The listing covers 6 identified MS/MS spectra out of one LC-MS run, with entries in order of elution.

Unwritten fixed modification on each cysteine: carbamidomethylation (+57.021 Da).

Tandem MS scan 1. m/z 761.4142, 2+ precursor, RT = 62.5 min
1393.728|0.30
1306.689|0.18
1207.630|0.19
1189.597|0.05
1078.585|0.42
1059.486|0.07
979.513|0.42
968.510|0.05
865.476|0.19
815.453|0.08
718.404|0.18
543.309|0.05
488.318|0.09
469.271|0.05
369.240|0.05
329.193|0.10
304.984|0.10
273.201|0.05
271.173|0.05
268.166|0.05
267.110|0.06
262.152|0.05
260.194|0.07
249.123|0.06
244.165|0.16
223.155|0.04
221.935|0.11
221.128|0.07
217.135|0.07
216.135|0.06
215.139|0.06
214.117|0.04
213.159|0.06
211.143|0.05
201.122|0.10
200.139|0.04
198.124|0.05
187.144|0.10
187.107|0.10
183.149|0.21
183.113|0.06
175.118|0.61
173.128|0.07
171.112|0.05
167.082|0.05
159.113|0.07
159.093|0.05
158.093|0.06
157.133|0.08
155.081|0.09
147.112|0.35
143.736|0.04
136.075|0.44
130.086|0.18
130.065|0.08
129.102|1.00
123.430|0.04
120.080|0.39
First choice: KSVEVNFTESLLR - 99%
PTMs: none
Mass error: -3.9 ppm
Bonds covered: 9 of 12
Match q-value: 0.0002
Protein match: Programmed cell death protein 10 (Pdcd10, Q8VE70)
Observed mass: 1520.814 Da
Residues the ladder does not order: T8-E9, S10-L12
Peak labels:
1393.728|0.30 = y12
1306.689|0.18 = y11
1207.630|0.19 = y10
1189.597|0.05 = n/a
1078.585|0.42 = y9
1059.486|0.07 = n/a
979.513|0.42 = y8
968.510|0.05 = n/a
865.476|0.19 = y7
815.453|0.08 = n/a
718.404|0.18 = y6
543.309|0.05 = b5
488.318|0.09 = y4
469.271|0.05 = n/a
369.240|0.05 = n/a
329.193|0.10 = n/a
304.984|0.10 = n/a
273.201|0.05 = n/a
271.173|0.05 = y2-NH3
268.166|0.05 = n/a
267.110|0.06 = n/a
262.152|0.05 = n/a
260.194|0.07 = n/a
249.123|0.06 = FT internal
244.165|0.16 = n/a
223.155|0.04 = n/a
221.935|0.11 = n/a
221.128|0.07 = FT-CO internal
217.135|0.07 = n/a
216.135|0.06 = b2
215.139|0.06 = n/a
214.117|0.04 = VN internal
213.159|0.06 = n/a
211.143|0.05 = n/a
201.122|0.10 = SL internal
200.139|0.04 = n/a
198.124|0.05 = b2-H2O
187.144|0.10 = n/a
187.107|0.10 = SV internal
183.149|0.21 = n/a
183.113|0.06 = SL-H2O internal
175.118|0.61 = y1
173.128|0.07 = SL-CO internal
171.112|0.05 = n/a
167.082|0.05 = n/a
159.113|0.07 = SV-CO internal
159.093|0.05 = n/a
158.093|0.06 = y1-NH3
157.133|0.08 = n/a
155.081|0.09 = n/a
147.112|0.35 = n/a
143.736|0.04 = n/a
136.075|0.44 = n/a
130.086|0.18 = n/a
130.065|0.08 = n/a
129.102|1.00 = n/a
123.430|0.04 = n/a
120.080|0.39 = imm(F)

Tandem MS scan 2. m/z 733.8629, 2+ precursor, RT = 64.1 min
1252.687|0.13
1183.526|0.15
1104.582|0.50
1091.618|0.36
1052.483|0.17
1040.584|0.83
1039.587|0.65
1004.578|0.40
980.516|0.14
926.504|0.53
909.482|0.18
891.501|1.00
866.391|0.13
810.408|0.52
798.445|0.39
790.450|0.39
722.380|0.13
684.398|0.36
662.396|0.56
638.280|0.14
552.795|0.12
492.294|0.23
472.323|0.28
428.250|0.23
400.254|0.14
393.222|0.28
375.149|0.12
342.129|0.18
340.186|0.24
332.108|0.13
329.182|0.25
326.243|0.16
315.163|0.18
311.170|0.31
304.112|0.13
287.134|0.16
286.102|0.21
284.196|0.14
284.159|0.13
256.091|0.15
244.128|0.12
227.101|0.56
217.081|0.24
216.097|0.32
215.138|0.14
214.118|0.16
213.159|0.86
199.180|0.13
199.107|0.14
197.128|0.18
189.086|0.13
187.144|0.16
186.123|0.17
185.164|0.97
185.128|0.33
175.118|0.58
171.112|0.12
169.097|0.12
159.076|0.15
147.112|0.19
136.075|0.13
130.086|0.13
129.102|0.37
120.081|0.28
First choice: DGVSQAVPAFGFGSK - 90%
PTMs: none
Mass error: -6.1 ppm
Bonds covered: 4 of 14
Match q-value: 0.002
Protein match: Nucleoporin NUP42 (Nup42, Q8CIC2)
Observed mass: 1465.711 Da
Residues the ladder does not order: D1-Q5, P8-S14
Peak labels:
1252.687|0.13 = n/a
1183.526|0.15 = n/a
1104.582|0.50 = n/a
1091.618|0.36 = n/a
1052.483|0.17 = n/a
1040.584|0.83 = n/a
1039.587|0.65 = n/a
1004.578|0.40 = n/a
980.516|0.14 = y10
926.504|0.53 = n/a
909.482|0.18 = y9
891.501|1.00 = n/a
866.391|0.13 = n/a
810.408|0.52 = y8
798.445|0.39 = n/a
790.450|0.39 = n/a
722.380|0.13 = n/a
684.398|0.36 = n/a
662.396|0.56 = n/a
638.280|0.14 = n/a
552.795|0.12 = n/a
492.294|0.23 = n/a
472.323|0.28 = n/a
428.250|0.23 = n/a
400.254|0.14 = n/a
393.222|0.28 = n/a
375.149|0.12 = n/a
342.129|0.18 = n/a
340.186|0.24 = n/a
332.108|0.13 = n/a
329.182|0.25 = n/a
326.243|0.16 = n/a
315.163|0.18 = n/a
311.170|0.31 = n/a
304.112|0.13 = n/a
287.134|0.16 = n/a
286.102|0.21 = n/a
284.196|0.14 = n/a
284.159|0.13 = n/a
256.091|0.15 = n/a
244.128|0.12 = a3
227.101|0.56 = n/a
217.081|0.24 = n/a
216.097|0.32 = n/a
215.138|0.14 = n/a
214.118|0.16 = n/a
213.159|0.86 = n/a
199.180|0.13 = n/a
199.107|0.14 = n/a
197.128|0.18 = n/a
189.086|0.13 = n/a
187.144|0.16 = n/a
186.123|0.17 = n/a
185.164|0.97 = n/a
185.128|0.33 = n/a
175.118|0.58 = n/a
171.112|0.12 = n/a
169.097|0.12 = n/a
159.076|0.15 = n/a
147.112|0.19 = y1
136.075|0.13 = n/a
130.086|0.13 = y1-NH3
129.102|0.37 = y1-H2O
120.081|0.28 = imm(F)

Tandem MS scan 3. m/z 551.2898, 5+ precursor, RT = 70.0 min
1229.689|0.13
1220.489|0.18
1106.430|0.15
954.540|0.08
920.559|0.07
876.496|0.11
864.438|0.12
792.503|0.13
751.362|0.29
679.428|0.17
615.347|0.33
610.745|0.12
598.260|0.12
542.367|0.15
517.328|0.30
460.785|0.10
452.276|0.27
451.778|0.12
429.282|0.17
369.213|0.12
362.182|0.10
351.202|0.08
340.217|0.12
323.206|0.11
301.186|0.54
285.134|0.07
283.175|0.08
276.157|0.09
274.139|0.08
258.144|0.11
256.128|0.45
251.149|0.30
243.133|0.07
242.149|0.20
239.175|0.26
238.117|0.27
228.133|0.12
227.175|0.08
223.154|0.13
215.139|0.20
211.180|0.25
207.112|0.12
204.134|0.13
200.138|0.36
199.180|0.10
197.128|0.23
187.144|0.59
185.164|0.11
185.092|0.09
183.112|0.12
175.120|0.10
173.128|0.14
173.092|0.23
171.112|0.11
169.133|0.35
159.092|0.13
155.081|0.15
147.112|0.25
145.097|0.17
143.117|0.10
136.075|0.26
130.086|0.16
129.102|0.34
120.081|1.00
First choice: ATTLPTDFHYETDNLIQLHLKPGK - 90%
PTMs: none
Mass error: -3.8 ppm
Bonds covered: 11 of 23
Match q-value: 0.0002
Protein match: Condensin complex subunit 2 (Ncaph, Q8C156)
Observed mass: 2751.413 Da
Residues the ladder does not order: A1-T2, L4-L15
Peak labels:
1229.689|0.13 = n/a
1220.489|0.18 = n/a
1106.430|0.15 = n/a
954.540|0.08 = n/a
920.559|0.07 = y8
876.496|0.11 = n/a
864.438|0.12 = n/a
792.503|0.13 = y7
751.362|0.29 = n/a
679.428|0.17 = y6
615.347|0.33 = n/a
610.745|0.12 = n/a
598.260|0.12 = PTDFH internal
542.367|0.15 = y5
517.328|0.30 = y9++
460.785|0.10 = y8++
452.276|0.27 = y8-NH3++
451.778|0.12 = n/a
429.282|0.17 = y4
369.213|0.12 = b4-H2O
362.182|0.10 = n/a
351.202|0.08 = n/a
340.217|0.12 = y6++
323.206|0.11 = n/a
301.186|0.54 = y3
285.134|0.07 = FH internal
283.175|0.08 = y3-H2O
276.157|0.09 = n/a
274.139|0.08 = b3
258.144|0.11 = n/a
256.128|0.45 = b3-H2O
251.149|0.30 = LH internal
243.133|0.07 = n/a
242.149|0.20 = IQ internal
239.175|0.26 = n/a
238.117|0.27 = n/a
228.133|0.12 = NL internal
227.175|0.08 = LI internal
223.154|0.13 = LH-CO internal
215.139|0.20 = TL internal
211.180|0.25 = n/a
207.112|0.12 = n/a
204.134|0.13 = y2
200.138|0.36 = NL-CO internal
199.180|0.10 = LI-CO internal
197.128|0.23 = TL-H2O internal
187.144|0.59 = TL-CO internal
185.164|0.11 = n/a
185.092|0.09 = n/a
183.112|0.12 = n/a
175.120|0.10 = n/a
173.128|0.14 = n/a
173.092|0.23 = b2
171.112|0.11 = n/a
169.133|0.35 = n/a
159.092|0.13 = n/a
155.081|0.15 = b2-H2O
147.112|0.25 = y1
145.097|0.17 = a2
143.117|0.10 = n/a
136.075|0.26 = imm(Y)
130.086|0.16 = y1-NH3
129.102|0.34 = y1-H2O
120.081|1.00 = imm(F)

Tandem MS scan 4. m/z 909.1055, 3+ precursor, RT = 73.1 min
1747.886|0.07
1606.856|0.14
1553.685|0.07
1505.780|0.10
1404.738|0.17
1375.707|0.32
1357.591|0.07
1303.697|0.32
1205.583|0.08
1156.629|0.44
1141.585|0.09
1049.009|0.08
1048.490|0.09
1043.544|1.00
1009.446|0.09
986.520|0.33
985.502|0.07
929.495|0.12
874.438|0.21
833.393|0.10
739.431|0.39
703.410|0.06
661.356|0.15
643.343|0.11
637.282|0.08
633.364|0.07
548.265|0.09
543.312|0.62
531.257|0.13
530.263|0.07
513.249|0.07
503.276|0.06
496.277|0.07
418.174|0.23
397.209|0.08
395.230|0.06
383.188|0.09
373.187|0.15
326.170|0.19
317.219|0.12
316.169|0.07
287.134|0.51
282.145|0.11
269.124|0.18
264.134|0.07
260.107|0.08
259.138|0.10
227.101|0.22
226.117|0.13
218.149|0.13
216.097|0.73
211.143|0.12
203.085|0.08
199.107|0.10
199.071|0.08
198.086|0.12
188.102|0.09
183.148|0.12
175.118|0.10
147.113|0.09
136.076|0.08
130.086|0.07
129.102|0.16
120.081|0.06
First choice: NTAMLVCSTPQFPHGVMDPVPEVAK - 99%
PTMs: only the fixed ones
Mass error: -4.7 ppm
Bonds covered: 14 of 24
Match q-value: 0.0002
Protein match: Sphingosine-1-phosphate lyase 1 (Sgpl1, Q8R0X7)
Observed mass: 2724.295 Da
Residues the ladder does not order: N1-T2, C7-T9, P10-F12, P13-H14, G15-V16, M17-D18, P19-V20, P21-E22
Peak labels:
1747.886|0.07 = y16
1606.856|0.14 = n/a
1553.685|0.07 = n/a
1505.780|0.10 = n/a
1404.738|0.17 = n/a
1375.707|0.32 = y13
1357.591|0.07 = n/a
1303.697|0.32 = n/a
1205.583|0.08 = n/a
1156.629|0.44 = n/a
1141.585|0.09 = y11
1049.009|0.08 = n/a
1048.490|0.09 = y19++
1043.544|1.00 = n/a
1009.446|0.09 = n/a
986.520|0.33 = n/a
985.502|0.07 = y9
929.495|0.12 = n/a
874.438|0.21 = y16++
833.393|0.10 = n/a
739.431|0.39 = y7
703.410|0.06 = n/a
661.356|0.15 = n/a
643.343|0.11 = n/a
637.282|0.08 = n/a
633.364|0.07 = n/a
548.265|0.09 = n/a
543.312|0.62 = y5
531.257|0.13 = b5
530.263|0.07 = n/a
513.249|0.07 = b5-H2O
503.276|0.06 = n/a
496.277|0.07 = n/a
418.174|0.23 = b4
397.209|0.08 = PEVA internal
395.230|0.06 = n/a
383.188|0.09 = n/a
373.187|0.15 = LVC internal
326.170|0.19 = VPE internal
317.219|0.12 = y3
316.169|0.07 = AML internal
287.134|0.51 = b3
282.145|0.11 = n/a
269.124|0.18 = b3-H2O
264.134|0.07 = n/a
260.107|0.08 = VC internal
259.138|0.10 = a3
227.101|0.22 = PE internal
226.117|0.13 = PQ internal
218.149|0.13 = y2
216.097|0.73 = b2
211.143|0.12 = n/a
203.085|0.08 = AM internal
199.107|0.10 = TP internal
199.071|0.08 = b2-NH3
198.086|0.12 = b2-H2O
188.102|0.09 = a2
183.148|0.12 = n/a
175.118|0.10 = n/a
147.113|0.09 = y1
136.076|0.08 = n/a
130.086|0.07 = y1-NH3
129.102|0.16 = y1-H2O
120.081|0.06 = imm(F)
Likely also present: LPTTTFIGGPENTLSLR/2 at m/z 908.99, with 175.118: y1 | 211.143: b2 | 661.356: b6 | 703.410: y6 | 986.520: y9 | 1043.544: y10 | 1156.629: y11 | 1303.697: y12 | 1404.738: y13

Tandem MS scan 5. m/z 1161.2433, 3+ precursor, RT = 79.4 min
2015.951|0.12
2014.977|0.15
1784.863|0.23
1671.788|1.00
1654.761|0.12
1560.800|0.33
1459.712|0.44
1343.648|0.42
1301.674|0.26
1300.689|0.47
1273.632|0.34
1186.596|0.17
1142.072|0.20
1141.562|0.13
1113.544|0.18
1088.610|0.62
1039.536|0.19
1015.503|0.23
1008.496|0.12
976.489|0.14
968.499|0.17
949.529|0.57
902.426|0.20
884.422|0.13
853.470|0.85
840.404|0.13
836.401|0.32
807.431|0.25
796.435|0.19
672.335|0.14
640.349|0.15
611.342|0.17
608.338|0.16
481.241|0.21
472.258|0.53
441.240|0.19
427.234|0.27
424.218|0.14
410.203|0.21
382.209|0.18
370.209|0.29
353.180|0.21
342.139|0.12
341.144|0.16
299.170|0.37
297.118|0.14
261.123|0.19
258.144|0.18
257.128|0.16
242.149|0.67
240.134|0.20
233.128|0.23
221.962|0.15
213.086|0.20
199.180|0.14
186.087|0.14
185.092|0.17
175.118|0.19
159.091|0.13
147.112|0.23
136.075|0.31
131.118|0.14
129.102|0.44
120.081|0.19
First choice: LQQGLAANPSGYGPLTELPDWSFADGRPAPPMK - 99%
PTMs: none
Mass error: -1.6 ppm
Bonds covered: 18 of 32
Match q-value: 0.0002
Protein match: Large ribosomal subunit protein mL52 (Mrpl52, Q9D0Y8)
Observed mass: 3480.708 Da
Residues the ladder does not order: L1-Q2, L5-A6, A7-N8, P9-Y12, G13-L15, T16-E17, P19-D20, G26-R27, P28-A29, P30-M32
Peak labels:
2015.951|0.12 = n/a
2014.977|0.15 = y18
1784.863|0.23 = y16
1671.788|1.00 = y15
1654.761|0.12 = y15-NH3
1560.800|0.33 = n/a
1459.712|0.44 = y13
1343.648|0.42 = y25++
1301.674|0.26 = n/a
1300.689|0.47 = n/a
1273.632|0.34 = y12
1186.596|0.17 = y11
1142.072|0.20 = y21++ 13C
1141.562|0.13 = y21++
1113.544|0.18 = n/a
1088.610|0.62 = n/a
1039.536|0.19 = y10
1015.503|0.23 = n/a
1008.496|0.12 = n/a
976.489|0.14 = n/a
968.499|0.17 = y9
949.529|0.57 = n/a
902.426|0.20 = n/a
884.422|0.13 = y16-NH3++
853.470|0.85 = y8
840.404|0.13 = n/a
836.401|0.32 = y15++
807.431|0.25 = n/a
796.435|0.19 = b8
672.335|0.14 = n/a
640.349|0.15 = y6
611.342|0.17 = b6
608.338|0.16 = n/a
481.241|0.21 = n/a
472.258|0.53 = y4
441.240|0.19 = n/a
427.234|0.27 = b4
424.218|0.14 = n/a
410.203|0.21 = b4-NH3
382.209|0.18 = n/a
370.209|0.29 = b3
353.180|0.21 = b3-NH3
342.139|0.12 = n/a
341.144|0.16 = n/a
299.170|0.37 = QGL internal
297.118|0.14 = n/a
261.123|0.19 = y2-NH3
258.144|0.18 = n/a
257.128|0.16 = n/a
242.149|0.67 = b2
240.134|0.20 = n/a
233.128|0.23 = n/a
221.962|0.15 = n/a
213.086|0.20 = PD internal
199.180|0.14 = n/a
186.087|0.14 = QG internal
185.092|0.17 = PS internal
175.118|0.19 = n/a
159.091|0.13 = imm(W)
147.112|0.23 = y1
136.075|0.31 = imm(Y)
131.118|0.14 = n/a
129.102|0.44 = y1-H2O
120.081|0.19 = imm(F)

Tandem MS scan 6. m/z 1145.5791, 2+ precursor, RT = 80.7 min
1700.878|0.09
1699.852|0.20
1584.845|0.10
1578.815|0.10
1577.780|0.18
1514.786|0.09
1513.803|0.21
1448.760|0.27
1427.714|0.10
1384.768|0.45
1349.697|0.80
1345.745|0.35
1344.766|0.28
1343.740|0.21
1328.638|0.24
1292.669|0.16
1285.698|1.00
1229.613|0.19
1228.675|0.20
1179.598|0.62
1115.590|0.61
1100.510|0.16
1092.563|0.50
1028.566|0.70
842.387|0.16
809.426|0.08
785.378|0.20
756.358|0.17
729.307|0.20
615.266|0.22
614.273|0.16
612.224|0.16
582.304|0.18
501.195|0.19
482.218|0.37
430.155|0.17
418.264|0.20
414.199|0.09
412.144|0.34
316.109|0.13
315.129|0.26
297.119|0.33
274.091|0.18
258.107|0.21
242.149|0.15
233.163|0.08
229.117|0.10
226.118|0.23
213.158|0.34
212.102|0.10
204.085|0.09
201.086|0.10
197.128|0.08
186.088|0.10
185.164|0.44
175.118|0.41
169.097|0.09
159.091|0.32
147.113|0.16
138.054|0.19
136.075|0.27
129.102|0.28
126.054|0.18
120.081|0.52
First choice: IVEGQDAEVGLSPWQVM(ox)LFR - 90%
PTMs: oxidation on M17
Mass error: -1.2 ppm
Bonds covered: 9 of 19
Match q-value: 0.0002
Protein match: Prothrombin (F2, P00735)
Observed mass: 2289.144 Da
Residues the ladder does not order: I1-V2, E3-E8, P13-W14, Q15-V16, M17-F19
Peak labels:
1700.878|0.09 = n/a
1699.852|0.20 = n/a
1584.845|0.10 = y14-CH4SO
1578.815|0.10 = n/a
1577.780|0.18 = n/a
1514.786|0.09 = n/a
1513.803|0.21 = y13-CH4SO
1448.760|0.27 = y12
1427.714|0.10 = n/a
1384.768|0.45 = y12-CH4SO
1349.697|0.80 = y11
1345.745|0.35 = n/a
1344.766|0.28 = n/a
1343.740|0.21 = n/a
1328.638|0.24 = n/a
1292.669|0.16 = y10
1285.698|1.00 = y11-CH4SO
1229.613|0.19 = n/a
1228.675|0.20 = y10-CH4SO
1179.598|0.62 = y9
1115.590|0.61 = y9-CH4SO
1100.510|0.16 = n/a
1092.563|0.50 = y8
1028.566|0.70 = y8-CH4SO
842.387|0.16 = b8
809.426|0.08 = y6
785.378|0.20 = n/a
756.358|0.17 = n/a
729.307|0.20 = n/a
615.266|0.22 = n/a
614.273|0.16 = n/a
612.224|0.16 = n/a
582.304|0.18 = y4
501.195|0.19 = n/a
482.218|0.37 = n/a
430.155|0.17 = EGQD internal
418.264|0.20 = n/a
414.199|0.09 = VEGQ internal
412.144|0.34 = n/a
316.109|0.13 = n/a
315.129|0.26 = EGQ internal
297.119|0.33 = EGQ-H2O internal
274.091|0.18 = n/a
258.107|0.21 = n/a
242.149|0.15 = n/a
233.163|0.08 = n/a
229.117|0.10 = n/a
226.118|0.23 = n/a
213.158|0.34 = b2
212.102|0.10 = n/a
204.085|0.09 = n/a
201.086|0.10 = n/a
197.128|0.08 = n/a
186.088|0.10 = n/a
185.164|0.44 = a2
175.118|0.41 = y1
169.097|0.09 = n/a
159.091|0.32 = imm(W)
147.113|0.16 = n/a
138.054|0.19 = n/a
136.075|0.27 = n/a
129.102|0.28 = n/a
126.054|0.18 = n/a
120.081|0.52 = imm(F)

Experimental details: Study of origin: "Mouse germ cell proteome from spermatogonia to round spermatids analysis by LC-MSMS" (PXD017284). Organism: Mus musculus. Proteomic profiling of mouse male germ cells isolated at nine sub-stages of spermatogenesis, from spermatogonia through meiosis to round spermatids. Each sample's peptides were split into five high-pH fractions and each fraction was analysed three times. The sample: material: male germ cells; fraction: fraction 4. The protein sample was treated with trypsin for digestion. Fragmentation: HCD; instrument: Q Exactive HF.